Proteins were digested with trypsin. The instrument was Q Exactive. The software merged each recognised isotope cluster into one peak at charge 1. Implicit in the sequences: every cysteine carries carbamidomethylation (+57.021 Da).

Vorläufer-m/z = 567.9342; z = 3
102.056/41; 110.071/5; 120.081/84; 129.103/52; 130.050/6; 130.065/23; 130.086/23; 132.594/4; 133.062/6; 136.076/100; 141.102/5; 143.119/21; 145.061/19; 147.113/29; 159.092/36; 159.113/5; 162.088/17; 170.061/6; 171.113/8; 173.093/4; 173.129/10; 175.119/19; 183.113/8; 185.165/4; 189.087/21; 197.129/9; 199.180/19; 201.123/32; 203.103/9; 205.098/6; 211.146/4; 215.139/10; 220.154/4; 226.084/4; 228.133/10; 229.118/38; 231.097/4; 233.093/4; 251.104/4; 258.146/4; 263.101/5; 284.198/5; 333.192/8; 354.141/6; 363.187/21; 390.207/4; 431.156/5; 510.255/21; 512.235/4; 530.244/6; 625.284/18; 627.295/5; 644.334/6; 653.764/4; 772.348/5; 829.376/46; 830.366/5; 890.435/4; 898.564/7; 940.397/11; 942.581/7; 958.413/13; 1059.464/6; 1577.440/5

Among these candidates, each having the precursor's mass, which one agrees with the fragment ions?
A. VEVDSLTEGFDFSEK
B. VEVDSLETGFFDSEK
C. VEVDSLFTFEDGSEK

A: VEVDSLTEGFDFSEK. Matched b and y ions: 10 for A, 8 for B and 5 for C.

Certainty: confident
Explained peaks: 120.08 = imm(F) | 129.10 = y1-H2O | 829.38 = y7 | 102.06 = imm(E) | 229.12 = b2 | 201.12 = a2 | 147.11 = y1 | 130.09 = y1-NH3 | 510.26 = y4 | 363.19 = y3 | 625.28 = y5 | 958.41 = y8 | 940.40 = y8-H2O | 530.24 = b5 | 1059.46 = y9 | 772.35 = y6 | 512.24 = b5-H2O | 173.09 = y3-H2O++ | 258.15 = y2-H2O